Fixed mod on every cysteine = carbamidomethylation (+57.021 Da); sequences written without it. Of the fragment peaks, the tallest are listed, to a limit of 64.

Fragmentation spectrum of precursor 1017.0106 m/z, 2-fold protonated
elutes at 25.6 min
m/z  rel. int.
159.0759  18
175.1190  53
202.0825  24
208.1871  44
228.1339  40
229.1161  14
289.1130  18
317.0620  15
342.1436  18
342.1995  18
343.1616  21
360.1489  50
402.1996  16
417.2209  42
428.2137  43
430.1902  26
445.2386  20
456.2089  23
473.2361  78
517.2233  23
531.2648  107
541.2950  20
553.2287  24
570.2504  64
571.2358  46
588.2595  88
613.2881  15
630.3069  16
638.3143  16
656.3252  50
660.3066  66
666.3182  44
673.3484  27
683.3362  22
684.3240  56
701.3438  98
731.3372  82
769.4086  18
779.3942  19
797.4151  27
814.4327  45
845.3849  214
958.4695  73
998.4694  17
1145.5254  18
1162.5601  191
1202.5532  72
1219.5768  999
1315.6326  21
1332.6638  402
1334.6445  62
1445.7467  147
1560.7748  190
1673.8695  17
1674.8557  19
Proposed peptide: ASSNLDLLGFGINAENNQR (confidence 99%)
Molecular formula: C85H137N27O31
Theoretical neutral mass: 2031.9974 Da
Precursor mass error: +4.6 ppm
Intensity explained: 90%
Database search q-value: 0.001
Stretches of unproven order: A1-S2, S3-N4, F10-G11, N17-Q18
Peak labels: 159.0759 -> b2+, 175.1190 -> y1+, 202.0825 -> internal SN, 228.1339 -> internal NL, 229.1161 -> internal LD, 289.1130 -> internal SSN, 342.1436 -> b4-H2O+, 342.1995 -> internal LDL, 343.1616 -> internal NLD, 360.1489 -> b4+, 402.1996 -> internal SSNL, 417.2209 -> y3+, 428.2137 -> internal INAE, 430.1902 -> internal SNLD, 445.2386 -> a5+, 456.2089 -> b5-NH3+, 473.2361 -> b5+, 531.2648 -> y4+, 570.2504 -> b6-H2O+, 571.2358 -> b6-NH3+, 588.2595 -> b6+, 660.3066 -> y5+, 673.3484 -> a7+, 683.3362 -> b7-H2O+, 684.3240 -> b7-NH3+, 701.3438 -> b7+, 731.3372 -> y6+, 797.4151 -> b8-NH3+, 814.4327 -> b8+, 845.3849 -> y7+, 958.4695 -> y8+, 998.4694 -> y9-NH3+, 1145.5254 -> y10-NH3+, 1162.5601 -> y10+, 1202.5532 -> y11-NH3+, 1219.5768 -> y11+, 1315.6326 -> y12-NH3+, 1332.6638 -> y12+, 1445.7467 -> y13+, 1560.7748 -> y14+, 1673.8695 -> y15+

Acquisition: Digestion of the proteins employed trypsin. Fragmentation by HCD; spectra measured on Q Exactive HF.